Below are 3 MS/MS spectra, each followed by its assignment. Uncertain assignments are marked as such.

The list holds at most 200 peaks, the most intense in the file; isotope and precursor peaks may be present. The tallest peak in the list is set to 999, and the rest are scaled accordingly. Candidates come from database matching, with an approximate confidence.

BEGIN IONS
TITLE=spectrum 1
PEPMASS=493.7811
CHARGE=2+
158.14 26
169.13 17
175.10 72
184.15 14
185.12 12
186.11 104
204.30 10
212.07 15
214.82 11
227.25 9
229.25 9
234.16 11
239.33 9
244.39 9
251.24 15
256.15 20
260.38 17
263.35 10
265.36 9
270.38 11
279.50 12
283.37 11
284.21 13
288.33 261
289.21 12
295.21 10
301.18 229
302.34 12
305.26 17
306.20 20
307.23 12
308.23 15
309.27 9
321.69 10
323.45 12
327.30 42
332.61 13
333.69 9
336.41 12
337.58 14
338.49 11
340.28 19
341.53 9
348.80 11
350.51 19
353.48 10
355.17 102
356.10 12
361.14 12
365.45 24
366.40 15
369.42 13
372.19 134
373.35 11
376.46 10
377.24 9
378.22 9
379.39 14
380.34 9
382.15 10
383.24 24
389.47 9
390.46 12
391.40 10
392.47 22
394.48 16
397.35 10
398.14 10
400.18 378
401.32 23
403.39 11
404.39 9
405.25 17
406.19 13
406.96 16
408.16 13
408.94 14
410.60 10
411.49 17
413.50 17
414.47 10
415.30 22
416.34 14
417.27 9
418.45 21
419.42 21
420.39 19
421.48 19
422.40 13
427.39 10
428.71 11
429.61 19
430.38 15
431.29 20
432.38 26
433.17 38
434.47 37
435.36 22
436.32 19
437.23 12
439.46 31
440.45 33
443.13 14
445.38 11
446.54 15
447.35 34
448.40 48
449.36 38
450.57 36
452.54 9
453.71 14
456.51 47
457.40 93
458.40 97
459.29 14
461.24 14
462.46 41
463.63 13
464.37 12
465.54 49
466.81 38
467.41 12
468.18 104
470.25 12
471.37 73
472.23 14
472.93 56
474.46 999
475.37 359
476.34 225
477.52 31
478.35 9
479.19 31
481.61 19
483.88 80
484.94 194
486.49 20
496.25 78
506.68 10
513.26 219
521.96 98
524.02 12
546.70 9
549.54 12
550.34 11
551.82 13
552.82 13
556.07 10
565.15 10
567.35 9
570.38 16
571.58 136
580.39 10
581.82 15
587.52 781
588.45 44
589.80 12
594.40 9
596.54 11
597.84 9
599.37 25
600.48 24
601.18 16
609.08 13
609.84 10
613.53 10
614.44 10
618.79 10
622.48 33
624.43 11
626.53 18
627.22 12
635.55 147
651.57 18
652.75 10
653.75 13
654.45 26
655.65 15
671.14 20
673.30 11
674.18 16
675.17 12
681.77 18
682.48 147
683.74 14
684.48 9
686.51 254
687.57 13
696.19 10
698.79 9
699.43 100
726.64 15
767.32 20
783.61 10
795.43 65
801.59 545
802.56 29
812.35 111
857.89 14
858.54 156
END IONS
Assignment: (cam)-AGDVLWLR 85%
Chemical formula: C45H71N13O12; Monoisotopic mass: 985.5345 Da; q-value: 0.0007; From protein: Fermitin family homolog 3 (Fermt3, Q8K1B8); Position in protein: 243-250; Species: Mus musculus
Assigned peaks:
* 175.10 = y(1)
* 288.33 = y(2)
* 474.46 = y(3)
* 587.52 = y(4)
* 686.51 = y(5)
* 801.59 = y(6)
* 858.54 = y(7)
* 186.11 = b(2)
* 301.18 = b(3)
* 400.18 = b(4)
* 513.26 = b(5)
* 699.43 = b(6)
* 812.35 = b(7)
* 457.40 = y(3)-NH3
* 484.94 = p-H2O++
* 475.37 = y(3) isotope
* 588.45 = y(4) isotope
* 687.57 = y(5) isotope
* 802.56 = y(6) isotope

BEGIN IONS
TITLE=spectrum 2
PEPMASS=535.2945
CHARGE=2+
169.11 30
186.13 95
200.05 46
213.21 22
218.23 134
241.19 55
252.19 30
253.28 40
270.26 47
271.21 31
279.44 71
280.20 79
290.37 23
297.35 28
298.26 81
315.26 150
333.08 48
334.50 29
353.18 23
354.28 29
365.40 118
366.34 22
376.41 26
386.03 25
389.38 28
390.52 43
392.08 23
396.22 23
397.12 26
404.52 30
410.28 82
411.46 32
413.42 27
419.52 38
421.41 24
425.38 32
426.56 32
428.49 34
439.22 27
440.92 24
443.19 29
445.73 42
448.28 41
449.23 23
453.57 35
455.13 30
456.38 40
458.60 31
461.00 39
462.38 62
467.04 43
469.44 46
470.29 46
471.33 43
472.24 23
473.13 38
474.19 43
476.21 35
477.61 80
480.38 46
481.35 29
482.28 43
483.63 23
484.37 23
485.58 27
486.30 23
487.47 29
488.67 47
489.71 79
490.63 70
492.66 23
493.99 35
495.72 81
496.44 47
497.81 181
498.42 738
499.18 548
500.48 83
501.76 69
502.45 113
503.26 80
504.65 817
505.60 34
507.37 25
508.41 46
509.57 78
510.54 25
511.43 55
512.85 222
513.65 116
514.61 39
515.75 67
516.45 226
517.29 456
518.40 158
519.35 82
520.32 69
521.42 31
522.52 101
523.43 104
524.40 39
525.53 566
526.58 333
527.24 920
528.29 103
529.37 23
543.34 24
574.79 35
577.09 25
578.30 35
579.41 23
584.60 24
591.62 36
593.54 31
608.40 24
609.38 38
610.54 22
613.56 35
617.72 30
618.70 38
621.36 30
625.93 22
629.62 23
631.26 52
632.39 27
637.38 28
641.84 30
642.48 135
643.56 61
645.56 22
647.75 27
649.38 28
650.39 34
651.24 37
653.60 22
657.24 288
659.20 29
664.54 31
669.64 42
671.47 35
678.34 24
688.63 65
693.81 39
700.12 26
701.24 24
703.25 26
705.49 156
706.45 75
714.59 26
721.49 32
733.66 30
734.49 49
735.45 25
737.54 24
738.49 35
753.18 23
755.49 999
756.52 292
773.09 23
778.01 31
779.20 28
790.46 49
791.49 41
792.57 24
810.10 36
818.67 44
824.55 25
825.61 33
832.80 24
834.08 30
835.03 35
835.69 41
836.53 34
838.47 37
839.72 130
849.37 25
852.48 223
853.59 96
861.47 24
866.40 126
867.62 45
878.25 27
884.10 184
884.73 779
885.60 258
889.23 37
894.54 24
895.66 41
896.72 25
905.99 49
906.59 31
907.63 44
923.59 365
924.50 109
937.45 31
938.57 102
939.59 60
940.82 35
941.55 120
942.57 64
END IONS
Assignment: (cam)-KELNYFAK 65%; else K(cam)ELNYFAK 5%
The fragments leave the site open.
Assigned peaks for the leading candidate:
* 218.23 = y(2)
* 365.40 = y(3)
* 642.48 = y(5)
* 755.49 = y(6)
* 884.73 = y(7)
* 186.13 = b(1)
* 315.26 = b(2)
* 705.49 = b(5)
* 852.48 = b(6)
* 923.59 = b(7)
* 298.26 = b(2)-NH3
* 410.28 = b(3)-H2O
* 527.24 = p-NH3++
* 366.34 = y(3) isotope
* 411.46 = b(3)-H2O isotope
* 643.56 = y(5) isotope
* 706.45 = b(5) isotope
* 756.52 = y(6) isotope
* 853.59 = b(6) isotope
* 885.60 = y(7) isotope
* 924.50 = b(7) isotope

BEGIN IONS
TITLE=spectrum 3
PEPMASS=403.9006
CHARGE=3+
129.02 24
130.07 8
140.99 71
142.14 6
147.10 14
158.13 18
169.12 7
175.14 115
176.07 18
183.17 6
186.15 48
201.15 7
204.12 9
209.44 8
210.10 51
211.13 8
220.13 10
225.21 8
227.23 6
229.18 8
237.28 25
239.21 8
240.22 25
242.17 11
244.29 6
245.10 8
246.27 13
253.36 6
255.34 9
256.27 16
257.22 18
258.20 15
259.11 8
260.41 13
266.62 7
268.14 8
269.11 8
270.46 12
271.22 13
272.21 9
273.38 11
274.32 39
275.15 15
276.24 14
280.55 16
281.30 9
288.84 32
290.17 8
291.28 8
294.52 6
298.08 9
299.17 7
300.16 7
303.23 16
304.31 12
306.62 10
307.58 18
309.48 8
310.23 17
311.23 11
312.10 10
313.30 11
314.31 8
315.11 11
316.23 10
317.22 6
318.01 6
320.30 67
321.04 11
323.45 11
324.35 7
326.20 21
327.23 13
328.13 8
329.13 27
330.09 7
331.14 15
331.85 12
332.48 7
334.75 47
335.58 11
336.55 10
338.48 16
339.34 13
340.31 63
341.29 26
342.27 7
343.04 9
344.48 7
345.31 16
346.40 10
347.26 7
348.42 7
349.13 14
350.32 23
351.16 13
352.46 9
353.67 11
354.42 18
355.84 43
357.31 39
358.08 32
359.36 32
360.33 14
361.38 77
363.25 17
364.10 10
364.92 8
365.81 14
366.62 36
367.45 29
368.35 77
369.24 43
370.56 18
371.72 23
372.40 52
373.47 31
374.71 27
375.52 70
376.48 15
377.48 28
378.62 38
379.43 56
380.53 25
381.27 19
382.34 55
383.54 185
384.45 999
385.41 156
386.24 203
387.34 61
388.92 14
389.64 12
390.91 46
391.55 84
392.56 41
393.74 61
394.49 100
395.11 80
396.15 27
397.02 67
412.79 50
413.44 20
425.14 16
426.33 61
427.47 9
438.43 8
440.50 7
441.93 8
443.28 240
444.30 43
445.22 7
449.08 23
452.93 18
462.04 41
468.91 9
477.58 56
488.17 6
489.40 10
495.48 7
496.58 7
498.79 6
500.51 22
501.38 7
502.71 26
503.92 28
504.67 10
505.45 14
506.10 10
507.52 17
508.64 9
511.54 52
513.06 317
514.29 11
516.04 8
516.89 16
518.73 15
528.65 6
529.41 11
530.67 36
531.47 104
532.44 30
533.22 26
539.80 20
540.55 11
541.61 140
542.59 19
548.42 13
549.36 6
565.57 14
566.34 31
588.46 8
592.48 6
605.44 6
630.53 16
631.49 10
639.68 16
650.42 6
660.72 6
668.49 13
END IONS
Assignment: (cam)-KAADVHEVRK 70%
Assigned peaks:
* 531.47 = y(4)
* 384.45 = y(6)++
* 513.06 = y(9)++
* 186.15 = b(1)
* 443.28 = b(4)
* 444.30 = b(4) isotope

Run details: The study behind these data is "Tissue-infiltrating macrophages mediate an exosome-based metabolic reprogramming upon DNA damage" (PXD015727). Source organism: Mus musculus. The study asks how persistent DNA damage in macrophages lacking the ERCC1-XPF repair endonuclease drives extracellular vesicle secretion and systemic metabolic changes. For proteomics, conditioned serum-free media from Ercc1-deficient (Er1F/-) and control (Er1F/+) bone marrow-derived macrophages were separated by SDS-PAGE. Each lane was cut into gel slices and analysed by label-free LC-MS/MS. For digestion, trypsin was used. The experiment used LTQ Orbitrap as its mass spectrometer. Fragments were measured at unit resolution, so match them within 0.5 m/z.